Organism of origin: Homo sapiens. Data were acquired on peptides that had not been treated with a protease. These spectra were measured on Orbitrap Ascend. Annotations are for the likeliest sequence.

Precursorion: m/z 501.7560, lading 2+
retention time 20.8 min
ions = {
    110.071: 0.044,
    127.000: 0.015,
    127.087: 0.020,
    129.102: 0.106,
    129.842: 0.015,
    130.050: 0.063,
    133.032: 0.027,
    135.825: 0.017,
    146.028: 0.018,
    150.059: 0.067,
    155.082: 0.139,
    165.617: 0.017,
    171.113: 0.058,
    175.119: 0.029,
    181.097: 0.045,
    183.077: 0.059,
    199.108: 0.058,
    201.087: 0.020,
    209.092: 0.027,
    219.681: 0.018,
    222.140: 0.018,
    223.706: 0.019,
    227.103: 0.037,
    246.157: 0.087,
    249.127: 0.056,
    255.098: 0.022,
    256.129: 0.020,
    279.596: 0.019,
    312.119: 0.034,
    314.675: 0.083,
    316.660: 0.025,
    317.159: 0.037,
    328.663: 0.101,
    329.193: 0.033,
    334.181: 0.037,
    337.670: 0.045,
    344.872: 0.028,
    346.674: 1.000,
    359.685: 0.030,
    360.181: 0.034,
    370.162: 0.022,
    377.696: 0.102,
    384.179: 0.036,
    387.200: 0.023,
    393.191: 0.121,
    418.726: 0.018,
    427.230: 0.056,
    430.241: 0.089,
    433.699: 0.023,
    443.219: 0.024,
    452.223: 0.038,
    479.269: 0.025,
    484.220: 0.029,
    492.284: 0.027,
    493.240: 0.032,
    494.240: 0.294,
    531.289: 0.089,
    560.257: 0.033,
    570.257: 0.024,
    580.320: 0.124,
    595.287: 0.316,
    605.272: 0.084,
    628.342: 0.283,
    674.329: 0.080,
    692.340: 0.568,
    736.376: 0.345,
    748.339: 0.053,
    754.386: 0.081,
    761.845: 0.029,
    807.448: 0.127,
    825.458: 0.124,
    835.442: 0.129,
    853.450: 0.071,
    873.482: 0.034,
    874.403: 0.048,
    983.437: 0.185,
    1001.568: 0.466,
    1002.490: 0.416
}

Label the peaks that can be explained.
150.06 [y1]; 249.13 [y2]; 874.40 [y8]; 580.32 [b5]; 334.18 [b6^2]; 754.39 [b7]; 377.70 [b7^2]; 853.45 [b8]; 427.23 [b8^2]; 199.11 [b2-NH3]; 736.38 [b7-H2O]; 835.44 [b8-H2O]; 825.46 [a8]; 493.24 [parent-NH3^2]; 110.07 [H immonium]

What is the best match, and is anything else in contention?
KSNIHSSVM
Confidence: 0.99